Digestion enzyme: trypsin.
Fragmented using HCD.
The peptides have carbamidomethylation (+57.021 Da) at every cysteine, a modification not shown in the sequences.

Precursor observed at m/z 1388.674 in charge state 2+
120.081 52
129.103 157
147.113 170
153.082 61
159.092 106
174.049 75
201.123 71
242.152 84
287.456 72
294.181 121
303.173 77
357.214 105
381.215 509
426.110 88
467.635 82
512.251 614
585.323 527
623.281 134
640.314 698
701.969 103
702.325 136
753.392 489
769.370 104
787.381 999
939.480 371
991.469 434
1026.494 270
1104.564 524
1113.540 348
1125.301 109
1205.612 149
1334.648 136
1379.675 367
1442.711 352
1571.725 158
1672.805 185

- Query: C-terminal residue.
  Lysine, i.e. K.

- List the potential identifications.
  KIDLDSDGFLTESELSSWIQMSFK [secure]

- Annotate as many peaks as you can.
  120.08 is Imm-F, 129.10 is y1-H2O, 147.11 is y1, 159.09 is Imm-W, 201.12 is internal LS, 242.15 is internal IQ, 294.18 is y2, 357.21 is b3, 381.22 is y3, 512.25 is y4, 585.32 is b5, 623.28 is y5-NH3, 640.31 is y5, 702.33 is b13-H2O++, 753.39 is y6, 769.37 is b7-H2O, 787.38 is b7, 939.48 is y7, 991.47 is b9, 1026.49 is y8, 1104.56 is b10, 1113.54 is y9, 1205.61 is b11, 1334.65 is b12, 1379.68 is prec-H2O++, 1442.71 is y12, 1571.73 is y13, 1672.81 is y14